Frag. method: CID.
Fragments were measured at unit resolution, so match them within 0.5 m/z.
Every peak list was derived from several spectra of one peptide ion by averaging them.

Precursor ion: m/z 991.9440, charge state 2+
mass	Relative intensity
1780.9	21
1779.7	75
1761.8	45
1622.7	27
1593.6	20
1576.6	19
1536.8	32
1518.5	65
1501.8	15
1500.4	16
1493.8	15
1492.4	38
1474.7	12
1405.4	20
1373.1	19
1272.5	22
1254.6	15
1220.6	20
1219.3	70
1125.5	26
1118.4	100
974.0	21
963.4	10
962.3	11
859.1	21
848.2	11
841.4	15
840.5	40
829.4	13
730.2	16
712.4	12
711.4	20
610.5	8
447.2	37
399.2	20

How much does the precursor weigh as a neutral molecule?
1981.873 Da, which is the difference m/z − 1.00728 multiplied by 2.

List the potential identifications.
1. TFIESWTDYETYGWGK, high, 99%

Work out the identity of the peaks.
- 447.2: y(4)
- 610.5: y(10)^2 or y(5)
- 711.4: y(6)
- 840.5: y(7)
- 841.4: y(7)+i
- 859.1: y(14)-H2O^2
- 962.3: b(8)-H2O
- 1118.4: y(9)
- 1125.5: b(9)-H2O
- 1219.3: y(10)
- 1254.6: b(10)-H2O
- 1272.5: b(10)
- 1405.4: y(11)
- 1474.7: y(12)-H2O
- 1492.4: y(12)
- 1518.5: b(12)-H2O
- 1536.8: b(12)
- 1593.6: b(13)
- 1761.8: b(14)-H2O
- 1779.7: b(14)

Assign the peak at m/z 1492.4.
mz=1492.4; ion=y(12); description=the last 12 residues (SWTDYETYGWGK), charge 1+